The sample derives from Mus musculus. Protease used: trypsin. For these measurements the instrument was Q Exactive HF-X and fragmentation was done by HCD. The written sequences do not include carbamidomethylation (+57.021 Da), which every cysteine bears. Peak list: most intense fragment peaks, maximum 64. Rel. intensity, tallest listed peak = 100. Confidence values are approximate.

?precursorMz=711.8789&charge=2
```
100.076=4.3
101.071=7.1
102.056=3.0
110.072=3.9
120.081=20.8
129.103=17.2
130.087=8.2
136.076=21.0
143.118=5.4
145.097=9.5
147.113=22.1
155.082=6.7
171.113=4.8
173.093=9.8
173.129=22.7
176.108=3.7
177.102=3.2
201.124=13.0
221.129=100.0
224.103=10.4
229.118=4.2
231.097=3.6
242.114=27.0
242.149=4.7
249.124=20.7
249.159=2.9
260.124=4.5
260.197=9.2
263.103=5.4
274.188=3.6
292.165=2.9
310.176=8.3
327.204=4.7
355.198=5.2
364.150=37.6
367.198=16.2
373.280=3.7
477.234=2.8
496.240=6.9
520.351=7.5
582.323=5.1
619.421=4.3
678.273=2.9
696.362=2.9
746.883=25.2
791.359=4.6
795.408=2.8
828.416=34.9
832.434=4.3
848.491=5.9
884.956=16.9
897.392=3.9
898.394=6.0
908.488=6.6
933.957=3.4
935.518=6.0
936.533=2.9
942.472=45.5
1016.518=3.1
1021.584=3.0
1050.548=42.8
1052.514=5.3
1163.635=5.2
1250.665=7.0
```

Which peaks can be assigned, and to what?
y1 +K 147.11
y2 +L 260.20
y3 +I 373.28
y4 +F 520.35
y5 +V 619.42
y7 +ND 848.49
y8 +S 935.52
y9 +N(+0.98) 1050.55
y10 +L 1163.64
y10^2+ 582.32
y11 +S 1250.67
b2 +AT 173.09
b3 +S 260.12
y1-H2O 129.10
y1-NH3 130.09
b2-H2O 155.08
b3-H2O 242.11
b4-H2O 355.20
a2 145.10
Imm-F 120.08

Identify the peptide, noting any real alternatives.
ATSLN(+0.98)SNDVFILK (prob. 99%)

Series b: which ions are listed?
b2 and b3.

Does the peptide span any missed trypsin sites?
No site was missed.

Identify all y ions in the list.
y1, y2, y3, y4, y5, y7, y8, y9, y10 and y11.